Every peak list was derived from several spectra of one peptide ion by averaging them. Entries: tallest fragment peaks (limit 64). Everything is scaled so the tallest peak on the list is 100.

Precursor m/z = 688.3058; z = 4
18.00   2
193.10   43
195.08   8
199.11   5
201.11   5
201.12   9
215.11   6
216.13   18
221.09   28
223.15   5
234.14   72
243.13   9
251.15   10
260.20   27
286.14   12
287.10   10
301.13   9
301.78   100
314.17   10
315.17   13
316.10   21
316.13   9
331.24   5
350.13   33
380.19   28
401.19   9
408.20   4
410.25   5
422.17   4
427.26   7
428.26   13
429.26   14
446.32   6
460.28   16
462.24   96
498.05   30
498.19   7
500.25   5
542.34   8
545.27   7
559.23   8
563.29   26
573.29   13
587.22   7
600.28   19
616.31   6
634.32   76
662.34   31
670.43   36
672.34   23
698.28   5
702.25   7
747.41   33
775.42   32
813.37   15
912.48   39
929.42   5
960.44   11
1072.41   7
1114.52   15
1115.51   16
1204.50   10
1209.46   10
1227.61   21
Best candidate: GAGGGDYHDQGANHWIDDHIATPMSK
Confidence: fairly confident
Runners-up: -
PTMs: none
Elemental formula: C117H168N36O40S
Bonds covered: 8 of 25
Protein match: L-rhamnonate dehydratase (rhmD, P77215)
Location: 22-47
Species: Escherichia coli
Order not fixed by the main ion series: G1-W15, D18-H19, P23-M24, S25-K26
Fragment ions: {"y2": 234.14, "y4": 462.24, "y5": 563.29, "y6": 634.32, "y7": 747.41, "y9++": 500.25, "y10": 1114.52, "y11": 1227.61, "y2-H2O": 216.13, "y5-H2O": 545.27, "y6-H2O": 616.31, "GGGD internal": 287.10, "PMS internal": 316.13, "ATPM internal": 401.19, "y10 isotope": 1115.51}

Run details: Taxon: Escherichia coli. Fragmentation used: HCD.